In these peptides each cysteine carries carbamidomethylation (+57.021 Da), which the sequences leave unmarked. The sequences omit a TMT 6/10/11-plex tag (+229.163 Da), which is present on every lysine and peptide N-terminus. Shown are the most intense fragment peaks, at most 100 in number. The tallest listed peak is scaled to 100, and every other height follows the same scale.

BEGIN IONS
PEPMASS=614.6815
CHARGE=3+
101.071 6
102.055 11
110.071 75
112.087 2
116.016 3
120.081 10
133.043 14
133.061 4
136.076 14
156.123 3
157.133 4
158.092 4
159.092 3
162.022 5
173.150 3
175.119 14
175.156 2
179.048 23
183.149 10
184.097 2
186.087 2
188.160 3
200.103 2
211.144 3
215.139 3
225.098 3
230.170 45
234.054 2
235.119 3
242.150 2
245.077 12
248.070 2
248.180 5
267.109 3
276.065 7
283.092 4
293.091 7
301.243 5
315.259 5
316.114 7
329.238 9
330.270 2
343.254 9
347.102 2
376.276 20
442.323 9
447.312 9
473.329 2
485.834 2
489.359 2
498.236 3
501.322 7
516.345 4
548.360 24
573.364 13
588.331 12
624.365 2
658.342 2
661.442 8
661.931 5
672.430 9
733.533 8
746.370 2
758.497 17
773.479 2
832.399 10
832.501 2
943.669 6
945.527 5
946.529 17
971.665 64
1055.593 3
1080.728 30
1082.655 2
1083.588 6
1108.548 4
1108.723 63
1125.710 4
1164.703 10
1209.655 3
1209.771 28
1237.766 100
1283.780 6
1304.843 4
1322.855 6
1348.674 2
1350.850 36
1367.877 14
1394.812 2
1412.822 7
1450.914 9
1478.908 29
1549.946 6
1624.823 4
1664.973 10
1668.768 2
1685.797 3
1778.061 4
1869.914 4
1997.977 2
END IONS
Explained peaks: 101.071 Imm-Q; 102.055 Imm-E; 110.071 Imm-H; 133.043 Imm-C(cam); 158.092 AN-CO internal; 179.048 y1; 186.087 AN internal; 200.103 QA internal; 230.170 tag ion; 242.150 LQ internal; 267.109 HE internal; 276.065 y2-NH3; 293.091 y2; 315.259 a1; 343.254 b1; 347.102 y3-NH3; 473.329 a3; 501.322 b3; 624.365 KHE internal; 832.501 b11^2; 943.669 a5; 971.665 b5; 1080.728 a6; 1108.723 b6; 1209.771 a7; 1237.766 b7; 1322.855 a8; 1350.850 b8; 1450.914 a9; 1478.908 b9; 1549.946 b10
Best hit: LTGIKHELQANC (near certain)
Chemical formula: C74[13C]8H138N20[15N]2O23S
Calculated monoisotopic mass: 1841.0235 Da
Precursor error: -0.4 ppm
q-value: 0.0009
From protein: Cofilin-1 (CFL1, P23528)
Species: Homo sapiens
Residues whose order the peaks leave open: T2-G3, I4-K5

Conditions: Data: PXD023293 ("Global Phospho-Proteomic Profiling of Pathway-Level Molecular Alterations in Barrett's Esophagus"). Species of origin: Homo sapiens. Recorded for this sample: material: esophageal biopsy; multiplexed: Barrett's esophagus, paired adjacent normal and non-Barrett's control biopsies. Cleavage enzyme: trypsin. Measured on Q Exactive HF-X. Processing: isotope clusters collapsed and converted to charge 1; other peaks left as measured.